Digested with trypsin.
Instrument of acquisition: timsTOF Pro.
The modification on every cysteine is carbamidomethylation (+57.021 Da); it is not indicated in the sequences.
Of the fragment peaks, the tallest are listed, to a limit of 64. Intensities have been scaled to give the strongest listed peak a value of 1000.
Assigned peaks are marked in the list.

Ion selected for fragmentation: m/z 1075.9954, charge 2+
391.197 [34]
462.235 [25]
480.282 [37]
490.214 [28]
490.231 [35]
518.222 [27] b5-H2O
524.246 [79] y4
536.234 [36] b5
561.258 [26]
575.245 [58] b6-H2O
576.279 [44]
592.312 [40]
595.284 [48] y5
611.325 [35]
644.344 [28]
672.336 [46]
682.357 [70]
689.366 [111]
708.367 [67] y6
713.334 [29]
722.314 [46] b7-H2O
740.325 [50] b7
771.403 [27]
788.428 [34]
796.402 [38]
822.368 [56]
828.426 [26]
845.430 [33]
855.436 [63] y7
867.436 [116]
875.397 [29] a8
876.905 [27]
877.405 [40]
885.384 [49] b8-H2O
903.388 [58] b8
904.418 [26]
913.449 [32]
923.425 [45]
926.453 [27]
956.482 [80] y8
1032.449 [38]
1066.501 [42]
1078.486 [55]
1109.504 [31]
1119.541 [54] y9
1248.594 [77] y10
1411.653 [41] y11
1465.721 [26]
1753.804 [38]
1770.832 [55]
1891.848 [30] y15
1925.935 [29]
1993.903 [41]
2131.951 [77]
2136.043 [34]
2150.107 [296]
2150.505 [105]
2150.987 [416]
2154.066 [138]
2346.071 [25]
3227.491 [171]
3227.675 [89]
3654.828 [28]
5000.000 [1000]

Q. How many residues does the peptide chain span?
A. It contains 18 residues.

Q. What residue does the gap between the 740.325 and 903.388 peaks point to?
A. That is a gap of 163.063, so it matches tyrosine (Y) (residue mass 163.063).

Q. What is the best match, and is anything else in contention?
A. SATFEGFYEYTFLADAYR
Reliability: 0.99

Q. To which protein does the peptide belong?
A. Uncharacterized protein (EDS130_LOCUS44069, A0A815UQB6, Adineta ricciae), residues 242 to 259 (shared; other genes: 1).

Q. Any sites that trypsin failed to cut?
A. Missed sites: 0.